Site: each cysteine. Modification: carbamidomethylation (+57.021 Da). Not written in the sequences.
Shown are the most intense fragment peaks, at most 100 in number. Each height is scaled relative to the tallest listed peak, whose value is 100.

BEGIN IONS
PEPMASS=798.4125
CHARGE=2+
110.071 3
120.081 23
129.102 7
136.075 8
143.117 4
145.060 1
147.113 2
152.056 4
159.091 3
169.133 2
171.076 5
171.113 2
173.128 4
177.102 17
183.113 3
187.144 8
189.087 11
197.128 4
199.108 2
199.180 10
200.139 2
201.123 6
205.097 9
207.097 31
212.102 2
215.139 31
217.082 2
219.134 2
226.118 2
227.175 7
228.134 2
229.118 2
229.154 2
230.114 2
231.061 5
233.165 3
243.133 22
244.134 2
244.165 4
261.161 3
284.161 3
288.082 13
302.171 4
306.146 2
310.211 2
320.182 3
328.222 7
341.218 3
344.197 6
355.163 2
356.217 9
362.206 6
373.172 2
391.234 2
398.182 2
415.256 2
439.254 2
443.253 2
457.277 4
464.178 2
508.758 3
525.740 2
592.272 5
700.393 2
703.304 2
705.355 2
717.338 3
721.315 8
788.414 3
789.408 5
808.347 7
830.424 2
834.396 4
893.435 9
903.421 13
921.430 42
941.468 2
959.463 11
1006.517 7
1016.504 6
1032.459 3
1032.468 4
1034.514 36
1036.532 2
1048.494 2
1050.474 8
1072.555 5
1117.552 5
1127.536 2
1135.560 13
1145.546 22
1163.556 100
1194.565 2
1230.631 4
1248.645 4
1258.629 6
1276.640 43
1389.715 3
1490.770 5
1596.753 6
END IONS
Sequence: GFGSDKESILELITS
Chance of being right: 99%
Calculated mass: 1594.8090 Da | Precursor mass error: +0.9 ppm | Intensity explained: 75% | Bonds covered: 11 of 14 | Neutral mass: 1594.810 Da
Identified fragments:
* 1163.556 = b11+
* 1276.640 = b12+
* 921.430 = b9+
* 1034.514 = b10+
* 207.097 = y2+
* 215.139 = int. IT
* 120.081 = imm(F)
* 243.133 = int. LE
* 1145.546 = b11-H2O+
* 177.102 = a2+
* 1135.560 = a11+
* 903.421 = b9-H2O+
* 189.087 = y2-H2O+
* 199.180 = int. IL-CO
* 356.217 = int. ILE
* 893.435 = a9+
* 205.097 = b2+
* 721.315 = b7+
* 187.144 = int. IT-CO
* 808.347 = b8+
* 1006.517 = a10+
* 227.175 = int. IL
* 328.222 = int. LIT
* 1258.629 = b12-H2O+
* 1016.504 = b10-H2O+
* 201.123 = int. SI
* 592.272 = b6+
* 789.408 = parent-H2O++
* 1490.770 = b14+
* 1248.645 = a12+
* 197.128 = int. IT-H2O
* 173.128 = int. SI-CO
* 302.171 = y3-H2O+
* 183.113 = int. SI-H2O
* 508.758 = b10-H2O++
* 320.182 = y3+
* 1389.715 = b13+
* 703.304 = b7-H2O+
* 310.211 = int. LIT-H2O
* 373.172 = int. DKE
* 355.163 = int. DKE-H2O
* 415.256 = y4-H2O+
* 464.178 = b5+
* 217.082 = int. ES
* 145.060 = int. GS

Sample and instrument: organism=Mus musculus. Experimental condition: strain: NOD; material: pancreatic islets. The proteins had been digested by trypsin. Acquired on timsTOF. Fragment peaks have been charge-reduced to 1+ wherever their charge could be determined.